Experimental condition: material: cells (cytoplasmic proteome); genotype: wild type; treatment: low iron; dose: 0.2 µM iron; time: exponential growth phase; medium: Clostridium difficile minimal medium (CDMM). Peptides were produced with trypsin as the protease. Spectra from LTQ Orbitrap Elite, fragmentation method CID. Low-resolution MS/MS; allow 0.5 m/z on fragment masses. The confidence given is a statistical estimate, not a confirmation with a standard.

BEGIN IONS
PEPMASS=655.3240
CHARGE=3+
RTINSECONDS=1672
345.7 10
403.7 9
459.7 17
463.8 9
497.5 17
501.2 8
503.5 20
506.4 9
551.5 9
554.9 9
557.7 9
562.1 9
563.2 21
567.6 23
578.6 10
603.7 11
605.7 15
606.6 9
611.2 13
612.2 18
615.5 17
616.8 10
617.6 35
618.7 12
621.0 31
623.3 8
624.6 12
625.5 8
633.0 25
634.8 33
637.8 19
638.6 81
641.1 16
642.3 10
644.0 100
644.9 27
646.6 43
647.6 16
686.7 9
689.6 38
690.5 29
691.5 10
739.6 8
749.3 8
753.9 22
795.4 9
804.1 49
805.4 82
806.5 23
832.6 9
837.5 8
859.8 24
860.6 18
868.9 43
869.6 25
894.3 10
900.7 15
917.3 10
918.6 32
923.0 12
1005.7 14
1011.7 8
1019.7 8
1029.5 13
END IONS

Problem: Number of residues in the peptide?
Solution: A total of 17 residues.

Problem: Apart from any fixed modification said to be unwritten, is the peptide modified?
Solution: No, none to report.

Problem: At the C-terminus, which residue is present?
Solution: The residue is lysine (K).

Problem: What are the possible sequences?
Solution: NNETKNEESIDSNLTKK
Estimated confidence: near certain

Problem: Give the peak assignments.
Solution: y9++ at 503.5 | y16+++ at 617.6 | b11++ at 637.8 | y12++ at 689.6 | y14++ at 804.1 | y7 at 805.4 | y7 13C at 806.5 | y15++ at 868.9 | y8 at 918.6 | y9 at 1005.7

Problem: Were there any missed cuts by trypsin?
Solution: 2, C-terminal to K5 and K16.

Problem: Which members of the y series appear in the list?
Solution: y7, y8, y9, y12, y14, y15 and y16.